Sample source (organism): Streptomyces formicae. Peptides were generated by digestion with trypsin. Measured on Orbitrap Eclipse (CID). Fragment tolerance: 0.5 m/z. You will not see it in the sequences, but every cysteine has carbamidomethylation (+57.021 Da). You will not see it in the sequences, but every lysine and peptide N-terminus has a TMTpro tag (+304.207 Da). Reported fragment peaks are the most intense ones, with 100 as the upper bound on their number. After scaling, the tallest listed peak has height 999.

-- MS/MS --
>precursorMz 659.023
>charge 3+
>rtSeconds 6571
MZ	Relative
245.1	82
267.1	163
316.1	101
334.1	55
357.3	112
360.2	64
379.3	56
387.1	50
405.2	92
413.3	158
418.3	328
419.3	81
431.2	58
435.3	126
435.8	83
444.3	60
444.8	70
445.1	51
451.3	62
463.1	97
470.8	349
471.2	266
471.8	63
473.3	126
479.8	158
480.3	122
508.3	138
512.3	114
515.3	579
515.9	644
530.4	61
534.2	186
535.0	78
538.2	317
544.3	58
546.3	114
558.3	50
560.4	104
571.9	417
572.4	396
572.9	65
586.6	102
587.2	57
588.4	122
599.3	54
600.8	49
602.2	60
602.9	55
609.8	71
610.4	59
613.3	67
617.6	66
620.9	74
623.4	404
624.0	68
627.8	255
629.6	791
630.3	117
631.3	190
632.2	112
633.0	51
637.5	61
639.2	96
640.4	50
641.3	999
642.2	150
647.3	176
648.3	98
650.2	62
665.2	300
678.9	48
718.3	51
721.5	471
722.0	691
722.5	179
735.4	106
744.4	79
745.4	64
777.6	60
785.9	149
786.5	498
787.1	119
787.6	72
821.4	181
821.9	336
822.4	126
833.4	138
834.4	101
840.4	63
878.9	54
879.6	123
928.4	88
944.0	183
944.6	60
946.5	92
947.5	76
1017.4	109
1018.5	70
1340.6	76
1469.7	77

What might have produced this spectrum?
LPGTLTAALDALEADEA (near certain, 99%)

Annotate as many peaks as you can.
334.1 -> y_3+ +DEA, 405.2 -> y_4+ +A, 534.2 -> y_5+ +E, 647.3 -> y_6+ +L, 718.3 -> y_7+ +A, 833.4 -> y_8+ +D, 946.5 -> y_9+ +L, 1017.4 -> y_10+ +A, 418.3 -> b_1+ +L, 786.5 -> b_5+, 479.8 -> b_7++ +TA, 571.9 -> b_9++ +AL, 629.6 -> b_10++ +D, 665.2 -> b_11++ +A, 721.5 -> b_12++ +L, 785.9 -> b_13++ +E, 821.9 -> b_14++ +A, 878.9 -> b_15++ +D, 944.0 -> b_16++ +E, 316.1 -> y_3-H2O+, 387.1 -> y_4-H2O+, 928.4 -> y_9-H2O+, 544.3 -> a_3+, 515.3 -> b_8++ or b_2+, 419.3 -> b_1+ isotope, 535.0 -> y_5+ isotope, 648.3 -> y_6+ isotope, 1018.5 -> y_10+ isotope

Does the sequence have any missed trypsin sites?
There are none.

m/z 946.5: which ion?
At m/z 946.5 the ion is y_9+, which denotes the last 9 residues (LDALEADEA), charge 1+.